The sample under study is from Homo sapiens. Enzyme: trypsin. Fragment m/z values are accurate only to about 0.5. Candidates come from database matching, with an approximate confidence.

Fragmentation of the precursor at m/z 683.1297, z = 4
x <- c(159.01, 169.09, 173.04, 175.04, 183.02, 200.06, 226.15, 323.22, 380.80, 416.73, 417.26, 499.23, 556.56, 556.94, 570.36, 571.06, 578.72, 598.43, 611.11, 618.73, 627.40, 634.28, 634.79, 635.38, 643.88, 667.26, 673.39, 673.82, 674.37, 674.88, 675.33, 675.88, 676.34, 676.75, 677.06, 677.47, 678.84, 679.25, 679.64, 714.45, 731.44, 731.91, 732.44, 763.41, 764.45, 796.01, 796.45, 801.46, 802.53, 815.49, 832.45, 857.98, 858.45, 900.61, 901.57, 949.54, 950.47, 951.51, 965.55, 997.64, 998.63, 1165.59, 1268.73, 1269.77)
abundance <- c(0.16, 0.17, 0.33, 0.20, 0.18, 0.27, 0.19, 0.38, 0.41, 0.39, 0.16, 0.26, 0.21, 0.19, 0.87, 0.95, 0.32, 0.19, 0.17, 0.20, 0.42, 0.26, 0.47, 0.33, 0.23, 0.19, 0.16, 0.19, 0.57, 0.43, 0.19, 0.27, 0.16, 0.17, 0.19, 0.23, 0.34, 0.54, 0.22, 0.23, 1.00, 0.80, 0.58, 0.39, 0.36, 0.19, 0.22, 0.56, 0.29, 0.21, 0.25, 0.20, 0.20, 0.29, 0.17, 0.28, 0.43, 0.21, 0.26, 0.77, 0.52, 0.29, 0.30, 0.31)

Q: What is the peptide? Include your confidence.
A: RREPGVHPPIPPKPSSPVSSPNQLR, very strong, 99%

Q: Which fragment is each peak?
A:
570.36: b(10)++
731.91: b(13)++
997.64: y(9)
801.46: y(7)
998.63: y(9) 13C
634.79: y(12)++
627.40: y(5)
416.73: b(7)++
678.84: prec-H2O++++
578.72: b(16)+++
1268.73: y(12)
900.61: y(8)
802.53: y(7) 13C
949.54: y(18)++
832.45: b(7)
714.45: y(6)
677.47: b(6)-H2O
643.88: b(18)+++
815.49: b(7)-NH3
175.04: y(1)
796.01: y(15)++
901.57: y(8) 13C

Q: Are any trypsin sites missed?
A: Missed cleavage count: 2; located after R1 and R2.

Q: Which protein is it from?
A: Sciellin (SCEL, O95171), residues 181 to 205.